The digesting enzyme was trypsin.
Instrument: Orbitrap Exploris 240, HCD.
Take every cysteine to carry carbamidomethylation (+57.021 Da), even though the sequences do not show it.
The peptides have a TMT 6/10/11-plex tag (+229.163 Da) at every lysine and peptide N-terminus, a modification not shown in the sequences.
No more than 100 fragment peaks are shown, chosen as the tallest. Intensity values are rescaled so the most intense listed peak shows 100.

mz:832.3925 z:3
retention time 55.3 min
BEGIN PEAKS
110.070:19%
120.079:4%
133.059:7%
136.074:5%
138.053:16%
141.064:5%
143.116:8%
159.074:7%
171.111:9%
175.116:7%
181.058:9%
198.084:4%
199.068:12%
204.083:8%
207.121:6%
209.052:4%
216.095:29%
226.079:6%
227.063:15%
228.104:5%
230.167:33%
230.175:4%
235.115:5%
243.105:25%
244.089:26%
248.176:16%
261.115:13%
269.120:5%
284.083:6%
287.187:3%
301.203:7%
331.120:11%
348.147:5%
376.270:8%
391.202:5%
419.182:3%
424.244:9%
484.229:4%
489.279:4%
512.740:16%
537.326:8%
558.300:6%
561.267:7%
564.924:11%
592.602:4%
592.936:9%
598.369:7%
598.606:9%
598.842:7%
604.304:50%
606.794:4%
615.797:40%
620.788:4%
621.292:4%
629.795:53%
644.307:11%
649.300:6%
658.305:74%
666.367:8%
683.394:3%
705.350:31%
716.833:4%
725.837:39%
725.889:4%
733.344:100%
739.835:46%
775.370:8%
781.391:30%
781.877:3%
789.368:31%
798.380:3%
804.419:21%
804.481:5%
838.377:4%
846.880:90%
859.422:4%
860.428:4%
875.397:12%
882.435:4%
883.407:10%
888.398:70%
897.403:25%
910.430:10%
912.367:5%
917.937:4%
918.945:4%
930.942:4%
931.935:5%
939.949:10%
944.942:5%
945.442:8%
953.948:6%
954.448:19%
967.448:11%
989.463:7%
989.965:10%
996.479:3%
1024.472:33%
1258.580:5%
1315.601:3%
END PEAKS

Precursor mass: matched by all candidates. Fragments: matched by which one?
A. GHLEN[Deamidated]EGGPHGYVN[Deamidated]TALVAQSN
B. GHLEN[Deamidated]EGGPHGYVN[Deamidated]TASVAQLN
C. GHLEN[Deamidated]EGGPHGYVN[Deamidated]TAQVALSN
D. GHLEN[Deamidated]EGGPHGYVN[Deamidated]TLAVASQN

D, that is, GHLEN[Deamidated]EGGPHGYVN[Deamidated]TLAVASQN.

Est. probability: 99%
Fragment matches:
846.880 b14 2+
658.305 b11 2+
888.398 b15-H2O 2+
629.795 b10 2+
739.835 b12 2+
1024.472 b8
230.167 intact tag
789.368 b13 2+
781.391 b5
216.095 int. SQ
244.089 y2-NH3
243.105 y2-H2O
897.403 b15 2+
110.070 Imm-H
512.740 b8 2+
261.115 y2
967.448 b7
331.120 y3-NH3
910.430 b6
989.965 b17 2+ isotope
171.111 int. AV
424.244 b2
666.367 b4
143.116 int. AV-CO
537.326 b3
945.442 b16-H2O 2+ isotope
561.267 b9 2+
989.463 b17 2+
133.059 y1
159.074 int. AS
953.948 b16 2+
649.300 b11-H2O 2+
207.121 int. PH-CO
348.147 y3
1258.580 b10
235.115 int. PH
136.074 Imm-Y
391.202 b5 2+
141.064 int. AS-H2O
944.942 b16-H2O 2+
621.292 b10-H2O 2+ isotope
198.084 int. SQ-H2O
484.229 b7 2+
620.788 b10-H2O 2+
882.435 a6
1315.601 b11
419.182 y4
996.479 a8
287.187 b1